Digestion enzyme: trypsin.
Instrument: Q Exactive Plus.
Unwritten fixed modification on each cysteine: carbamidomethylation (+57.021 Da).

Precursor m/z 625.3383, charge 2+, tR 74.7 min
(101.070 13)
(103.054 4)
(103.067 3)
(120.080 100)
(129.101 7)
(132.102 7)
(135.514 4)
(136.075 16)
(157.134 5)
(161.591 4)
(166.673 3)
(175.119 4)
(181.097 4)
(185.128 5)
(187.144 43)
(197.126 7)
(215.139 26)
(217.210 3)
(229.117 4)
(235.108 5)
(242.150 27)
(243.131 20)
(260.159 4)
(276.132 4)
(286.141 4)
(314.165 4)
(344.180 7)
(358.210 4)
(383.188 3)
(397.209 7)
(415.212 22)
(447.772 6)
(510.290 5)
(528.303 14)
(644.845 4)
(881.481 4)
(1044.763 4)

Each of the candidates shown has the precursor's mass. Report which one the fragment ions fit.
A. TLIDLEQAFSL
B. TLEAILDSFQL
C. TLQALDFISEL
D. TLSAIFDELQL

TLEAILDSFQL, labeled B.

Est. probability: 99%
Fragment matches: {"imm F": 120.08, "a2": 187.14, "y2-18": 242.15, "b2": 215.14, "b4": 415.21, "y2-17": 243.13, "b5": 528.30, "imm Q": 101.07, "y1": 132.10, "b4-18": 397.21, "b2-18": 197.13, "b3": 344.18, "internal-AI": 185.13, "internal-SF": 235.11, "internal-AI-28": 157.13, "b5-18": 510.29, "internal-LD": 229.12, "internal-FQ": 276.13, "y2": 260.16}